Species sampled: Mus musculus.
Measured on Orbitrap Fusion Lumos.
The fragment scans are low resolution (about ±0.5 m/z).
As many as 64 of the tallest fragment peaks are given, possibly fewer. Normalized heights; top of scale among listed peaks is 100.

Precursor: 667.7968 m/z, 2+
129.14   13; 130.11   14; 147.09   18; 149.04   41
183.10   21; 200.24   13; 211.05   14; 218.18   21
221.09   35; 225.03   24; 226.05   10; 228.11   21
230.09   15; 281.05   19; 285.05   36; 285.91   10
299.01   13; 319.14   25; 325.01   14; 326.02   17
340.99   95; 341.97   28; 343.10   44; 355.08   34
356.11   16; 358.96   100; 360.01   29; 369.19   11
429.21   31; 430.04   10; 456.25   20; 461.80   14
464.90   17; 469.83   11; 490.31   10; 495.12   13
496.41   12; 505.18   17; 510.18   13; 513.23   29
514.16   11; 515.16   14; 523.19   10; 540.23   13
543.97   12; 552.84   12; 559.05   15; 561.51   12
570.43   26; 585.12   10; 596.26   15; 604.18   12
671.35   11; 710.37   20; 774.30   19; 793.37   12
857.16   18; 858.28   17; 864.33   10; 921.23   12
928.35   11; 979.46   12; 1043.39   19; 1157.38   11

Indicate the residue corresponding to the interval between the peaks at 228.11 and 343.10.
The separation is 114.99, consistent with aspartate (D) at residue mass 115.03.

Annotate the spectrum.
y1: 147.09
y2: 218.18
y3: 319.14
y4: 456.25
y5: 513.23
y7: 774.30
y8: 921.23
b2: 228.11
b3: 343.10
y1-H2O: 129.14
b2-NH3: 211.05
b3-NH3: 326.02
y5 M+1: 514.16

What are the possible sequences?
INDAM[Oxidation]NM[Oxidation]GHTAK
How sure: 99%